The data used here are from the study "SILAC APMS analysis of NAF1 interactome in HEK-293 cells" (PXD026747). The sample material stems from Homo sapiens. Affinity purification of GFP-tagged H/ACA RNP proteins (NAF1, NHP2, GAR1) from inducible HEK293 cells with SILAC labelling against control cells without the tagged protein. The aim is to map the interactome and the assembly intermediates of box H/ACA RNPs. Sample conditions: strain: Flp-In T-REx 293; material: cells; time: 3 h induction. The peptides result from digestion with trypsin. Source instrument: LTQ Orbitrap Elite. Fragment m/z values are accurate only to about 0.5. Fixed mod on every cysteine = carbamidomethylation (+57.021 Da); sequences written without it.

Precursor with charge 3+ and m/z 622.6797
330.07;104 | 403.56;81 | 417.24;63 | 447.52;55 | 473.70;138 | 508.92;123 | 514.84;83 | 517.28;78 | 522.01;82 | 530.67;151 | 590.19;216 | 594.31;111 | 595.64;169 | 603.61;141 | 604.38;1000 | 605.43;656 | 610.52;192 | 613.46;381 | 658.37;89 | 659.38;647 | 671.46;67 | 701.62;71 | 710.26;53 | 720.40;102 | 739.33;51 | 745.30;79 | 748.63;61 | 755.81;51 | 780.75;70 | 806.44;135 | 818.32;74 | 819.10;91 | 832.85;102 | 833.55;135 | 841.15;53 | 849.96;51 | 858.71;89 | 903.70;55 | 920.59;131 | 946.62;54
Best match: DK[+4.0251]FPEVIINFPDPAQK[+4.0251]
Probability correct: 90%
Modifications: a SILAC label on K2 and a SILAC label on K16 | Formula: C87H124[2H]8N20O25 | Matched intensity: 47% | Protein's organism: Homo sapiens | Precursor neutral mass: 1865.017 Da
Assigned peaks: 417.24 is b7²⁺, 473.70 is b8²⁺, 517.28 is y9²⁺, 522.01 is b9-H2O²⁺, 530.67 is b9²⁺, 604.38 is b10²⁺, 659.38 is y6, 710.26 is b12²⁺, 720.40 is b6, 806.44 is y7, 833.55 is b7, 858.71 is b15²⁺, 920.59 is y8, 946.62 is b8